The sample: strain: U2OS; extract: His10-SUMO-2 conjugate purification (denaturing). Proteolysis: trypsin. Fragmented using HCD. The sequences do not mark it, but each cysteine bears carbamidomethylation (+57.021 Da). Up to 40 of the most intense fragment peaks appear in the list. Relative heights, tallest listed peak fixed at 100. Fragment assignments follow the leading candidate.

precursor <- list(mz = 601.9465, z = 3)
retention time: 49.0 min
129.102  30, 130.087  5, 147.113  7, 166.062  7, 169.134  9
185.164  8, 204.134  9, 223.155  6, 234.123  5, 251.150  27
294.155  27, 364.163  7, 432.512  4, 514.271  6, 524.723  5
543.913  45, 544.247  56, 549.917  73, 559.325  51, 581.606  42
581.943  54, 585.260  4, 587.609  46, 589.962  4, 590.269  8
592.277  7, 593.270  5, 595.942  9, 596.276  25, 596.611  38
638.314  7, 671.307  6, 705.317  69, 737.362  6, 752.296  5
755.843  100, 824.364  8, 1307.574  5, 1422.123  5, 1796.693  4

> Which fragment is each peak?
147.113 = y1; 204.134 = y2; 364.163 = y3; 592.277 = y5; 752.296 = y6; 705.317 = y12^2; 755.843 = y13^2; 824.364 = y14^2; 549.917 = y14^3; 294.155 = b2; 737.362 = b6; 671.307 = b11^2; 130.087 = y1-17; 129.102 = a1; 595.942 = prec-18^3; 596.276 = prec-17^3; 596.611 = prec-17^3 iso1

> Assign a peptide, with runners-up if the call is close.
1. [+43.0058]-LHTGERPFACEVCGK (99%)